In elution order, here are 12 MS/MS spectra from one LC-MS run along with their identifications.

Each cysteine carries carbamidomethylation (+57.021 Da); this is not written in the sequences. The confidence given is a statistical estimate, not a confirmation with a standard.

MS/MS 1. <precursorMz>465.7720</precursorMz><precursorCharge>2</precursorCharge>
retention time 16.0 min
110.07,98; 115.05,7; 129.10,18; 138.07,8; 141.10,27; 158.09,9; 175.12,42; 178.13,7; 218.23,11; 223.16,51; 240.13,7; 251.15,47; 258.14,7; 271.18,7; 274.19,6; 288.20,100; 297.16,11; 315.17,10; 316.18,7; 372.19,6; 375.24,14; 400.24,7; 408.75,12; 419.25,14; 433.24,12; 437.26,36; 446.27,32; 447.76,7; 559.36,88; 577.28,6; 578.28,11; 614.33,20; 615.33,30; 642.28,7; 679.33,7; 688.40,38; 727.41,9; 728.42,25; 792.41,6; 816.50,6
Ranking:
* K(+114.04)ELATVR, near certain, 99%
Fragment assignments:
y1: 175.12
y2: 274.19
y3: 375.24
y4: 446.27
y5: 559.36
y6: 688.40
b2: 372.19
y1-NH3: 158.09
y5-H2O++: 271.18

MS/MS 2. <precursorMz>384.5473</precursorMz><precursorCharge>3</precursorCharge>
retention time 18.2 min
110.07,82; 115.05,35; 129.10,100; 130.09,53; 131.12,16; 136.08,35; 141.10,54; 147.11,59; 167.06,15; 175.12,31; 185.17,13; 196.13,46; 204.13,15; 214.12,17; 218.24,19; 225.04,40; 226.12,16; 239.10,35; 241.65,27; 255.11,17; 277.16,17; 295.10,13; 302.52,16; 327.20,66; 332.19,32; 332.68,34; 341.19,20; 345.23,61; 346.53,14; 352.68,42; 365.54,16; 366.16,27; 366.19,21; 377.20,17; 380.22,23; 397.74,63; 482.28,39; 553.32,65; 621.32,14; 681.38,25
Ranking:
* DK(+114.04)LQAHGIR, near certain, 99%
Fragment assignments:
y1: 175.12
y3: 345.23
y4: 482.28
y4++: 241.65
y5: 553.32
y5++: 277.16
y6: 681.38
y6++: 341.19
y7++: 397.74
y6-NH3++: 332.68
Imm-H: 110.07

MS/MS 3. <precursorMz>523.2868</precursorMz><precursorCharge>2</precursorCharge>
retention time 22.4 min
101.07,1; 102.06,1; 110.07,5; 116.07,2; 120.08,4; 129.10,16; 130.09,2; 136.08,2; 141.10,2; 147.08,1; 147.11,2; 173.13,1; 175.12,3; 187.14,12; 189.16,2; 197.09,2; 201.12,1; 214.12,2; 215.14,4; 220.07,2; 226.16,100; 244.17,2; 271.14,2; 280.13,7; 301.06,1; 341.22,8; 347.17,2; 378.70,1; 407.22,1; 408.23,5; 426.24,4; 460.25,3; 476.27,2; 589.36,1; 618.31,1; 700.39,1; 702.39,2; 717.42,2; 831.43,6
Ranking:
* TLEK(+114.04)LGDR, near certain, 99%
Fragment assignments:
y1: 175.12
y3: 347.17
y4: 460.25
y5: 702.39
y6: 831.43
b2: 215.14
y6-H2O++: 407.22
a2: 187.14
Imm-E: 102.06

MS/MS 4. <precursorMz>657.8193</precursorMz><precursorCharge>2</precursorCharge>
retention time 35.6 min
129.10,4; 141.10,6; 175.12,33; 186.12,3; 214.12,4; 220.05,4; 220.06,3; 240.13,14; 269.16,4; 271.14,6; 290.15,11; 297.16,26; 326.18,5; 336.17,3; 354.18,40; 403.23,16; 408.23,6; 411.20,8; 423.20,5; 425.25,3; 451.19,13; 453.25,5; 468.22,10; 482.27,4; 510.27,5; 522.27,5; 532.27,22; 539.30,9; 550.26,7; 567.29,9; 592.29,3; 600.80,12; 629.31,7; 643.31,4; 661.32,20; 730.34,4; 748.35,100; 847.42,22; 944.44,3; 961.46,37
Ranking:
* (-17.03)-QK(+114.04)NVSEELDR, near certain, 99%
Fragment assignments:
y1: 175.12
y2: 290.15
y3: 403.23
y4: 532.27
y5: 661.32
y6: 748.35
y7: 847.42
y8: 961.46
b2: 354.18
b3: 468.22
b4: 567.29
y5-H2O: 643.31
y6-H2O: 730.34
y8-NH3: 944.44
b2-H2O: 336.17
b3-NH3: 451.19
b4-NH3: 550.26
a2: 326.18
a4: 539.30
int(NV-CO): 186.12
int(NV): 214.12

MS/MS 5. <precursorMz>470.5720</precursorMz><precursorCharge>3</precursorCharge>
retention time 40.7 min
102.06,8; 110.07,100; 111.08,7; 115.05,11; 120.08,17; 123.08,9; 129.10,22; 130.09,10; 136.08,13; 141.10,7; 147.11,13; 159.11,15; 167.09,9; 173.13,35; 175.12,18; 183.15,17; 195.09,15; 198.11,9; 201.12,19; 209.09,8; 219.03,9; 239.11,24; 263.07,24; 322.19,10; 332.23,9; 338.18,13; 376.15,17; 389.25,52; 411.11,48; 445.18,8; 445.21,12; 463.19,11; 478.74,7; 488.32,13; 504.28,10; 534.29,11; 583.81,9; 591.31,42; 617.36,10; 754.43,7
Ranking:
* M(+15.99)DLSVGSLSDK(+114.04)K, near certain, 99%
Fragment assignments:
y1: 147.11
y2: 389.25
y3: 504.28
y4: 591.31
b2: 263.07
b3: 376.15
b4: 463.19
y1-H2O: 129.10
y1-NH3: 130.09
b4-H2O: 445.18
int(SDK(+114.04)): 445.21

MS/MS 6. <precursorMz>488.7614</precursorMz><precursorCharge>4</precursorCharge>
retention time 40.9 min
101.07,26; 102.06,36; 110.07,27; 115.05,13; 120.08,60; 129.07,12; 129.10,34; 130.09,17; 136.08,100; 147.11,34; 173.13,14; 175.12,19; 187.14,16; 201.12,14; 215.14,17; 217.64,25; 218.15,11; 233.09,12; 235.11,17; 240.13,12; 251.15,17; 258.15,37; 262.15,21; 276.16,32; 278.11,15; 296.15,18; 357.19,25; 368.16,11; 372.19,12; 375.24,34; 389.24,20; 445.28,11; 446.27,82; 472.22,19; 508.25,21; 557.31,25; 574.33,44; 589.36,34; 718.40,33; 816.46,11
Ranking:
* HLQEASATDGK(+114.04)AAINLAK, very likely, 90%
Fragment assignments:
y1: 147.11
y2: 218.15
y4: 445.28
b2: 251.15
b4: 508.25
y1-H2O: 129.10
y1-NH3: 130.09
y2-NH3: 201.12
Imm-Q: 101.07
Imm-E: 102.06
Imm-H: 110.07

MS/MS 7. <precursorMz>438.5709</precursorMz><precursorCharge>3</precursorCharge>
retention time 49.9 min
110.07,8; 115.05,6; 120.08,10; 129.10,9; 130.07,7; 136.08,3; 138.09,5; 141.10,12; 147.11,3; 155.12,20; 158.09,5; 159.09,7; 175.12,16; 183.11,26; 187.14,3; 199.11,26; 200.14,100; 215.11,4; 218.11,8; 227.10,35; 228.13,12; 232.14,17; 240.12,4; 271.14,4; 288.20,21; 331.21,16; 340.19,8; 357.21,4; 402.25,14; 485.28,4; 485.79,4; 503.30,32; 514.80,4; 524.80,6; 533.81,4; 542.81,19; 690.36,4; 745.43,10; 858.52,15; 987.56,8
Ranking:
* NPAK(+114.04)VWTDLR, very likely, 90%
Fragment assignments:
y1: 175.12
y2: 288.20
y5: 690.36
y1-NH3: 158.09
Imm-W: 159.09

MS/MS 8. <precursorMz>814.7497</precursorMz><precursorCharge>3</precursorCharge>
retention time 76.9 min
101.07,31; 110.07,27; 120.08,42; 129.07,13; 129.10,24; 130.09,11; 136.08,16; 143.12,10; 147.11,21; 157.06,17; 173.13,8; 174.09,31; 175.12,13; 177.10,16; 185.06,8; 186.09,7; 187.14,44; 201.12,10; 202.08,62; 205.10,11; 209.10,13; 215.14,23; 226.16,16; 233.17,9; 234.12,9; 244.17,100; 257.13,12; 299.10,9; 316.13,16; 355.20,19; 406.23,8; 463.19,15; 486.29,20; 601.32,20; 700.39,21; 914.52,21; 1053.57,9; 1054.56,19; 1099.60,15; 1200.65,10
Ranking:
* NSNFLNSHSQLTGQTLVDLEPK, near certain, 99%
Fragment assignments:
y1: 147.11
y2: 244.17
y4: 486.29
y5: 601.32
y6: 700.39
y8: 914.52
y10: 1099.60
y11: 1200.65
b2: 202.08
b3: 316.13
b4: 463.19
y1-H2O: 129.10
y1-NH3: 130.09
y2-H2O: 226.16
y3-H2O: 355.20
b2-NH3: 185.06
b3-NH3: 299.10
a2: 174.09
int(GQ): 186.09
int(LT-CO): 187.14
int(LT): 215.14
Imm-Q: 101.07
Imm-H: 110.07
Imm-F: 120.08

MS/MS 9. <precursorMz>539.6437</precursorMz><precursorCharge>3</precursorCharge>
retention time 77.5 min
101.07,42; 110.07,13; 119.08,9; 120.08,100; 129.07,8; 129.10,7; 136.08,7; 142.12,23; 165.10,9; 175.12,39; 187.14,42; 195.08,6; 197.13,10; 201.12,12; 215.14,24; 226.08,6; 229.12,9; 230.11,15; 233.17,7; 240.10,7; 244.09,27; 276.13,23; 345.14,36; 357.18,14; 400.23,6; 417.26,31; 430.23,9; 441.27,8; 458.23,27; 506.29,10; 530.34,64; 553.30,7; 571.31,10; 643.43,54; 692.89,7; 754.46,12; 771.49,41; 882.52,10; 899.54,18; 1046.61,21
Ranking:
* ITQDIFQQLLK(+114.04)R, near certain, 99%
Fragment assignments:
y1: 175.12
y2: 417.26
y3: 530.34
y4: 643.43
y5: 771.49
y6: 899.54
y7: 1046.61
b2: 215.14
b4: 458.23
b5: 571.31
y2-NH3: 400.23
y5-NH3: 754.46
y6-NH3: 882.52
y10-H2O++: 692.89
b2-H2O: 197.13
b5-H2O: 553.30
a2: 187.14
a4: 430.23
int(DI-CO): 201.12
int(DI): 229.12
int(TQ): 230.11
int(QD): 244.09
int(FQ): 276.13
int(TQD): 345.14
int(QDI): 357.18
Imm-Q: 101.07
Imm-F: 120.08

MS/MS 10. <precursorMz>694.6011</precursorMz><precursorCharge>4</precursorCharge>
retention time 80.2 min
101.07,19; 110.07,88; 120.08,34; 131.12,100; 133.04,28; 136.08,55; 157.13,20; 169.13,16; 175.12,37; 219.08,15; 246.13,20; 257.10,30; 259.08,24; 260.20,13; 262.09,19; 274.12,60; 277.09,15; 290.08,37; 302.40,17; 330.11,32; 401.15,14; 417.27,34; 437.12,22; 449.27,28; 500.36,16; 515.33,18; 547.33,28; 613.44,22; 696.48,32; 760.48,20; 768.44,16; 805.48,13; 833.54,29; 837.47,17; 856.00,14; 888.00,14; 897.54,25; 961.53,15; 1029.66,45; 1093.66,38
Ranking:
* ICEM(+15.99)AAYFTHSNLQPVHM(+15.99)ILVLR, very likely, 90%
Fragment assignments:
y1: 175.12
y4: 500.36
y5: 613.44
y6: 760.48
y7: 897.54
y7++: 449.27
y9: 1093.66
y9++: 547.33
y13++: 768.44
b2: 274.12
y6-CH4SO: 696.48
y7-CH4SO: 833.54
y7-CH4SO++: 417.27
y9-CH4SO: 1029.66
y9-CH4SO++: 515.33
a2: 246.13
int(M(+15.99)A): 219.08
int(EM(+15.99)-H2O): 259.08
int(CE-CO): 262.09
int(EM(+15.99)): 277.09
int(CE): 290.08
int(CEM(+15.99)): 437.12
Imm-Q: 101.07
Imm-H: 110.07
Imm-F: 120.08
Imm-C(cam): 133.04
Imm-Y: 136.08

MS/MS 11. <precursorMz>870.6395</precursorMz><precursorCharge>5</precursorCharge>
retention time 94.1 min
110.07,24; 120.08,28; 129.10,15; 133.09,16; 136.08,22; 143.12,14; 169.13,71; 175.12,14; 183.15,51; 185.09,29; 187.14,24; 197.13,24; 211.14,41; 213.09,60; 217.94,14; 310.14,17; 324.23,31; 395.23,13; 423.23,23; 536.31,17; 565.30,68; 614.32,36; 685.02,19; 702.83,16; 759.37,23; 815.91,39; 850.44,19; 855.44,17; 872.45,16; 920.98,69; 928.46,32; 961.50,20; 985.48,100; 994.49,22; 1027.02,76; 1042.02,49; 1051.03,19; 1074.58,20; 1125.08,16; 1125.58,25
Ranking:
* EPILNIHDLTQIHSDM(+15.99)NLPVPDPILLTNSHDGLDGPTYK, very likely, 90%
Fragment assignments:
y5: 565.30
y8: 850.44
y13++: 702.83
y14++: 759.37
y15++: 815.91
y16++: 872.45
y17++: 920.98
y17+++: 614.32
y19++: 1027.02
y19+++: 685.02
y21++: 1125.08
b17++: 994.49
b18++: 1051.03
y1-H2O: 129.10
b16-H2O++: 928.46
b17-H2O++: 985.48
b18-H2O++: 1042.02
int(PV-CO): 169.13
int(PI-CO): 183.15
int(PD-CO): 185.09
int(PV): 197.13
int(PI): 211.14
int(PD): 213.09
int(PDP): 310.14
int(PIL): 324.23
int(PDPI): 423.23
int(PDPIL): 536.31
Imm-H: 110.07
Imm-Y: 136.08
y21++ M+1: 1125.58

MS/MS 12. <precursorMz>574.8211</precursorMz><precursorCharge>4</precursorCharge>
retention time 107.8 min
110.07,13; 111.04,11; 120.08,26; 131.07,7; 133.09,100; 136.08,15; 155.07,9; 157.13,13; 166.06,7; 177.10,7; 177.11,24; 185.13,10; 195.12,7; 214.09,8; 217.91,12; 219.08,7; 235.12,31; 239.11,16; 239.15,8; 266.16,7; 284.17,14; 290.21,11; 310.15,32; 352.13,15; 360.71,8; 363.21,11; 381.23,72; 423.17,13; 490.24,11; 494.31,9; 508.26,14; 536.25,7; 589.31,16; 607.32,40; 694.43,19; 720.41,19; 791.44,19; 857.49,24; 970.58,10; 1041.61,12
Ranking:
* THAPTVLALGFM(+15.99)ALYSLLPHK, near certain, 99%
Fragment assignments:
y2: 284.17
y3: 381.23
y4: 494.31
y6: 694.43
y7: 857.49
y8: 970.58
y9: 1041.61
b2: 239.11
b3: 310.15
b5: 508.26
b6: 607.32
b7: 720.41
b7++: 360.71
b8: 791.44
y2-H2O: 266.16
y3-H2O: 363.21
b5-H2O: 490.24
b6-H2O: 589.31
int(LA-CO): 157.13
int(LA): 185.13
int(M(+15.99)A): 219.08
int(PH): 235.12
int(GFM(+15.99)): 352.13
int(GFM(+15.99)A): 423.17
Imm-H: 110.07
Imm-F: 120.08
Imm-Y: 136.08

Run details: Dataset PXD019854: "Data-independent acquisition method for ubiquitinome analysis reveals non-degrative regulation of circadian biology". The biological source of the sample is Homo sapiens. The study develops a data-independent acquisition workflow for antibody-enriched diGly (ubiquitin remnant) peptides and applies it to TNF signaling and the circadian ubiquitinome in human cell lines. Sample details: strain: U2OS; material: cells; treatment: MG132 (proteasome inhibitor); dose: 10 µM; time: 4 h; medium: DMEM with 10% fetal bovine serum; extract: diGly (K-ε-GG) antibody enrichment; fraction: pool P2. For digestion, trypsin was used. Instrument: Q Exactive, HCD.